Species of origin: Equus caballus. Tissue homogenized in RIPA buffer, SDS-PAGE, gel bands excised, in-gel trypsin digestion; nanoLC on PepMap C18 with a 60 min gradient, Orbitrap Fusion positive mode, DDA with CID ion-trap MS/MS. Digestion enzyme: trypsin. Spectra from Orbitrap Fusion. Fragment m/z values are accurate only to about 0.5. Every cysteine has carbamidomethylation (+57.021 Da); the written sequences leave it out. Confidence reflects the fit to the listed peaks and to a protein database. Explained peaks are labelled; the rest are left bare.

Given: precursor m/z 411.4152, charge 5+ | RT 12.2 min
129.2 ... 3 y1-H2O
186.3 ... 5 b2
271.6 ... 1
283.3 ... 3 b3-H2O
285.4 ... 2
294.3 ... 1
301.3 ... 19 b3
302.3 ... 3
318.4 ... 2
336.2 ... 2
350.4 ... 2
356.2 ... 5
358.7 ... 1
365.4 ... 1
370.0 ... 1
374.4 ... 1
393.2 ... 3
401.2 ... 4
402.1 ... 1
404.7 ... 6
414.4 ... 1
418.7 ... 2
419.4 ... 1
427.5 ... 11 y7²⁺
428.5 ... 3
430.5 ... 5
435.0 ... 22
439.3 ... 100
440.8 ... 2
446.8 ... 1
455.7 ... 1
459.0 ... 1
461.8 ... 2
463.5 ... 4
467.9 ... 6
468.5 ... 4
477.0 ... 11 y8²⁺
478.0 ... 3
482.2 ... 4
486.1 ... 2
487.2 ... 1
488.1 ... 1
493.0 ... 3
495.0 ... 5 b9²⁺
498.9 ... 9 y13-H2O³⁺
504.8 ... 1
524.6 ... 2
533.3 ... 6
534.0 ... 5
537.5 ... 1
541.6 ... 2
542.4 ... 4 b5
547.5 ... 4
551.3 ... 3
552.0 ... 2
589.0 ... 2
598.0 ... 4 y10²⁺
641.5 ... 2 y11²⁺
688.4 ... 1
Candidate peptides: {"GKDLKETSEIVHNGNHFK": "almost certain"}
PTMs: none
Chemical formula: C89H141N27O29
Precursor error: +0.4 ppm
Share of listed intensity explained: 25%
Cleavages seen: 8 of 17
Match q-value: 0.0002
Protein match: Fatty acid-binding protein, liver (FABP1, F6UL59)
Species: Equus caballus
Neutral mass: 2052.040 Da
Order not shown by the fragments: G1-K2, L4-K5, E6-T7, H12-K18